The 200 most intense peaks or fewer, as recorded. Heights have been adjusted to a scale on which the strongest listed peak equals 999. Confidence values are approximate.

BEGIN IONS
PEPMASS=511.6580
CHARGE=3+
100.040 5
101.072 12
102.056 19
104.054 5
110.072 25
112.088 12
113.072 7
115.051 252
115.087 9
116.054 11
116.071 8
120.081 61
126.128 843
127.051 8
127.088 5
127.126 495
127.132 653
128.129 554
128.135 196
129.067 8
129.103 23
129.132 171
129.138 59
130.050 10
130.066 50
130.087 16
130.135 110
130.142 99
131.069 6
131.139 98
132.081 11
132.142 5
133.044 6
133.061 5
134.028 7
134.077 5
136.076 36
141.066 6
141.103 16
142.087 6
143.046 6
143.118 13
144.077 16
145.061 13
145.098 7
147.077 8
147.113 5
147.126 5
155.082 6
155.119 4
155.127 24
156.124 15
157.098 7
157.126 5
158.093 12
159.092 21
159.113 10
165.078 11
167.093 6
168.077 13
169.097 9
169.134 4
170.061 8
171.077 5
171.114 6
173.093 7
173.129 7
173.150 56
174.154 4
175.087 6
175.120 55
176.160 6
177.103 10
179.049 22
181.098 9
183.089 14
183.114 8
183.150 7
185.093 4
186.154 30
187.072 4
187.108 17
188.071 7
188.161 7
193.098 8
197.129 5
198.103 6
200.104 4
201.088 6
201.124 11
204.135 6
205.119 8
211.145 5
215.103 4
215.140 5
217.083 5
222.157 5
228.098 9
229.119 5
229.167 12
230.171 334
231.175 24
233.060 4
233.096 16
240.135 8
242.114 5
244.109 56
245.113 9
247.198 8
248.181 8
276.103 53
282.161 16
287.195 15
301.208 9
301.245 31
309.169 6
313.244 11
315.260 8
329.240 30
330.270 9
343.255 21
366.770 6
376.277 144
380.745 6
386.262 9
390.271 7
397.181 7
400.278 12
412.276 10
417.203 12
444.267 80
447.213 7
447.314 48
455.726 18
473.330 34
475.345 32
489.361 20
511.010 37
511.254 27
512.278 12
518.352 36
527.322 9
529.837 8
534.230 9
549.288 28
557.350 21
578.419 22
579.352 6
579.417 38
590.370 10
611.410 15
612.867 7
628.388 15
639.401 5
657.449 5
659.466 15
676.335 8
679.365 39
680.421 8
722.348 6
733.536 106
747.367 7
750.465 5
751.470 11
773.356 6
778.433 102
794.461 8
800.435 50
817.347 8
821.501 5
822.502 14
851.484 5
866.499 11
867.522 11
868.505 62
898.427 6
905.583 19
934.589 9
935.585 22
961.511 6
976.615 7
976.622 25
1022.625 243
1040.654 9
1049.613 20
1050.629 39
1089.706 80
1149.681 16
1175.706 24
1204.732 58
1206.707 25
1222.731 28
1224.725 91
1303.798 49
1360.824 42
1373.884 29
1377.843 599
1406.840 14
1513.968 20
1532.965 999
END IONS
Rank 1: (+229.16)-VDLAGDK(+229.16)K(+229.16), probable, 90%
PTMs: a TMT 6/10/11-plex tag on the N-terminus, a TMT 6/10/11-plex tag on K7 and a TMT 6/10/11-plex tag on K8
Cleavages seen: 6 of 7
Order not fixed by the main ion series: G5-D6
Assigned peaks:
tag reporter	126.128
tag reporter	127.126
tag reporter	127.132
tag reporter	128.129
tag reporter	128.135
tag reporter	129.132
tag reporter	129.138
tag reporter	130.135
tag reporter	130.142
tag reporter	131.139
tag reporter+i	132.142
cleaved tag	230.171
cleaved tag+i	231.175
a1	301.245
b1	329.240
y1	376.277
b2	444.267
b3	557.350
b7(2+)	579.352
b4	628.388
y2	733.536
b6	800.435
y4	905.583
y5	976.622
y6	1089.706
y7	1204.732
precursor	1532.965

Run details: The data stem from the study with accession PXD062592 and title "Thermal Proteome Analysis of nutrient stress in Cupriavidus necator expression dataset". The sample comes from Cupriavidus necator H16. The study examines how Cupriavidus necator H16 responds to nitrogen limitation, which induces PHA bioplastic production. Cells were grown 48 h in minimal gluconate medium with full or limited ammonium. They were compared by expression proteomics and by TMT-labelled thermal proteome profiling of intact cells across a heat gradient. Conditions of this sample: strain: H16; material: cells. Digestion enzyme: trypsin. Spectra were acquired on Q Exactive. The peak lists were processed by MaxQuant, which moves fragments of known charge to their 1+ m/z.